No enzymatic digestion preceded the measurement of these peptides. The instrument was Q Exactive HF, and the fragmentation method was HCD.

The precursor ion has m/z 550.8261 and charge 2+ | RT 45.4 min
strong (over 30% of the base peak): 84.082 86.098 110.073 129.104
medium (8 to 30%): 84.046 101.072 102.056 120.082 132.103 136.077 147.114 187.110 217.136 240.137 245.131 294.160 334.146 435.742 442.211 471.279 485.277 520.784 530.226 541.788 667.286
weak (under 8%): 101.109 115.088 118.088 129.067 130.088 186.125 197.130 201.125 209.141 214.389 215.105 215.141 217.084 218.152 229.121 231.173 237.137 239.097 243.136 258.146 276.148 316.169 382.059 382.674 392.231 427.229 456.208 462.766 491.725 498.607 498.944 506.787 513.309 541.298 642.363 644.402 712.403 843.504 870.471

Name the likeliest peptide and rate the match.
- KEAQGKIDVL	secure, 99%

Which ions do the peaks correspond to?
imm. K-NH3	84.08
imm. L/I	86.10
y1	132.10
b8++	435.74
imm. E-H2O	84.05
imm. E	102.06
b2-H2O	240.14
b9++	485.28
imm. Q	101.07
y2	231.17
a1	101.11
b6	642.36
y8	843.50
b8-NH3++	427.23
b8	870.47
b2	258.15
y6	644.40

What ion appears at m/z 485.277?
The peak at m/z 485.277 is b9++: the first 9 residues (KEAQGKIDV), charge 2+.

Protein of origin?
Rab-3A-interacting protein (RAB3IP, Q96QF0), residues 239 to 248.

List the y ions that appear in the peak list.
y1, y2, y6 and y8.

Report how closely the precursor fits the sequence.
The calculated m/z is 550.8191, so the error is +12.6 ppm.